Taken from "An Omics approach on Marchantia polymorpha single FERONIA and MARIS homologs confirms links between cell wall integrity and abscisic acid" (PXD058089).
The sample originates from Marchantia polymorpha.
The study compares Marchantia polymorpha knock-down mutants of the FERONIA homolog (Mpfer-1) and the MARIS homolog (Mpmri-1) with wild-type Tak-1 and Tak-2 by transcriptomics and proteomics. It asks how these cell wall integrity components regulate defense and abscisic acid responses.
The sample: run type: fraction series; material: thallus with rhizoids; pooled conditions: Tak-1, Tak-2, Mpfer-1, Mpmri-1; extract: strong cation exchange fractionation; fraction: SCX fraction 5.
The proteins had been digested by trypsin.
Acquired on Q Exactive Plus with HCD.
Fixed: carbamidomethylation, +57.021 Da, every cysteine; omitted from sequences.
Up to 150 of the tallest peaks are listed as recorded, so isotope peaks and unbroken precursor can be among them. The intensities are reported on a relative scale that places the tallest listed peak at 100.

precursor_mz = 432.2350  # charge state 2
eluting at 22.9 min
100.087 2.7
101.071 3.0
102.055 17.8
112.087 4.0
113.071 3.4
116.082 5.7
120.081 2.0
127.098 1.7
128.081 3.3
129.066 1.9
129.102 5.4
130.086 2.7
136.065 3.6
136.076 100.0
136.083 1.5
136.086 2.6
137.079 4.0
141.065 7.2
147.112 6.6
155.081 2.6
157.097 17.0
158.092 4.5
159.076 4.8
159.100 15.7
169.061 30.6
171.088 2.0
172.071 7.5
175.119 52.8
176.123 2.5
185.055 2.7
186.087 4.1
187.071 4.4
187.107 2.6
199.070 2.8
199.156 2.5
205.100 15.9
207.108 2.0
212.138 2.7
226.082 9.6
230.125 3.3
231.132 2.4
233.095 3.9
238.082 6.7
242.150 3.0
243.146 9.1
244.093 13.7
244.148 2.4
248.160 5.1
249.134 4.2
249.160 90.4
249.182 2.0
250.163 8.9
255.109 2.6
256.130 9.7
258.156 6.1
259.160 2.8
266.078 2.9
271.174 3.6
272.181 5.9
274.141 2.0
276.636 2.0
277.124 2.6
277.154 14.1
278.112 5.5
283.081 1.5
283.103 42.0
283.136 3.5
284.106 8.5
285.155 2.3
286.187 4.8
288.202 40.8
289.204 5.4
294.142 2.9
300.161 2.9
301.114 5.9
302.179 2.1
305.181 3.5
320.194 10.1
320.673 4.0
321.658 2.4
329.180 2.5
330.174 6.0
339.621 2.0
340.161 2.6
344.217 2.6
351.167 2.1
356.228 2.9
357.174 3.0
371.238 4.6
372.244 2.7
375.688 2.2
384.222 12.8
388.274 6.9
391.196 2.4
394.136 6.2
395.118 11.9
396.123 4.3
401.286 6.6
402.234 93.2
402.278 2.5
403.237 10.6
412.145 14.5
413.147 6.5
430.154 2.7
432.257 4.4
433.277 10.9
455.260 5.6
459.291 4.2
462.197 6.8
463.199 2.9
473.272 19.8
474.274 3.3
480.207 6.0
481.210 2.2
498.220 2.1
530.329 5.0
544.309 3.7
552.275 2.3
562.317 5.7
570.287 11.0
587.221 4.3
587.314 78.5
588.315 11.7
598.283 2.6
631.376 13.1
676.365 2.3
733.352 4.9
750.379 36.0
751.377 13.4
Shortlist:
1. LYNAPGTK	99%
Calculated monoisotopic mass: 862.4549 Da
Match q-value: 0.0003
Residues the ladder does not order: none
Fragment matches: y1-H2O (129.10), y1-NH3 (130.09), imm. Y (136.08), imm. Y+i (137.08), internal GT-H2O (141.07), y1 (147.11), internal PG (155.08), internal NA-CO (158.09), internal GT (159.08), internal NA (186.09), y2-NH3 (231.13), y2 (248.16), a2 (249.16), a2+i (250.16), internal PGT (256.13), b2 (277.15), internal YN (278.11), y6-H2O^2 (285.16), y3 (305.18), internal NAPG (340.16), y7^2 (375.69), y4-H2O (384.22), b3 (391.20), y4 (402.23), y4+i (403.24), y5-H2O (455.26), y5 (473.27), y5+i (474.27), y6-NH3 (570.29), y6 (587.31), y6+i (588.32), y7-NH3 (733.35), y7 (750.38), y7+i (751.38)